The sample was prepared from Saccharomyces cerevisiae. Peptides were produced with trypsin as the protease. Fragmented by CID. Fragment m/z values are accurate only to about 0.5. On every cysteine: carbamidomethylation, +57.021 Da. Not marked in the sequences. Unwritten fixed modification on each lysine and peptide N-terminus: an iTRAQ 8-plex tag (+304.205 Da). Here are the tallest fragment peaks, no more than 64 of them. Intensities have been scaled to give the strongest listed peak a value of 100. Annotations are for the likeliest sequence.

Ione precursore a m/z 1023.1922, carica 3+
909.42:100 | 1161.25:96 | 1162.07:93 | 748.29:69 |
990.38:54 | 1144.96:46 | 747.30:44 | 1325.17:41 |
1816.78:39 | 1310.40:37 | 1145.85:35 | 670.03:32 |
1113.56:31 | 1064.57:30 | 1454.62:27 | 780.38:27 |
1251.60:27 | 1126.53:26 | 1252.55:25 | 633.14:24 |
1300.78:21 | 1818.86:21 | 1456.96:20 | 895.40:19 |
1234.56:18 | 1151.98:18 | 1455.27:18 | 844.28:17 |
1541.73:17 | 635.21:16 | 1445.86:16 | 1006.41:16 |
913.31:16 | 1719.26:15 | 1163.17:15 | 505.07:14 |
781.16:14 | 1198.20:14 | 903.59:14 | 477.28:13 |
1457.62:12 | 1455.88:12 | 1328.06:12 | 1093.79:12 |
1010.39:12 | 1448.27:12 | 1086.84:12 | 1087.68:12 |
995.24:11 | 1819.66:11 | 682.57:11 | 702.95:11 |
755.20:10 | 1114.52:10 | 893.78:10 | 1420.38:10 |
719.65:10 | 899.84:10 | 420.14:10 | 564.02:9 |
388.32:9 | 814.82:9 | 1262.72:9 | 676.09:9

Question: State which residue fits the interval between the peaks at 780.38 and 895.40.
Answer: Observed difference: 115.02. Matching residue: aspartate (D). Residue mass: 115.03.

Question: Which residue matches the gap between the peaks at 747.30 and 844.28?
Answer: The match is proline (P): gap 96.98, residue mass 97.05.

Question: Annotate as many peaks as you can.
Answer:
- 420.14: b1
- 747.30: b4
- 780.38: y4
- 844.28: b5
- 895.40: y5
- 899.84: y13-H2O++
- 903.59: b14++
- 909.42: y13++
- 1006.41: y15-H2O++
- 1010.39: y6
- 1086.84: b17++
- 1144.96: b18++
- 1151.98: y18-H2O++
- 1161.25: y18++
- 1234.56: b9-NH3
- 1251.60: b9
- 1325.17: y21++
- 1816.78: y13

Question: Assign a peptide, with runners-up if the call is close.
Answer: DNVNPPPNVPGIWTHDDDESLK
Posterior probability: 0.99

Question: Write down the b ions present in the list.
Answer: b1, b4, b5, b9, b14, b17 and b18.

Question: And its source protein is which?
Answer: DNA-binding protein RAP1 (RAP1, P11938), residues 775 to 796.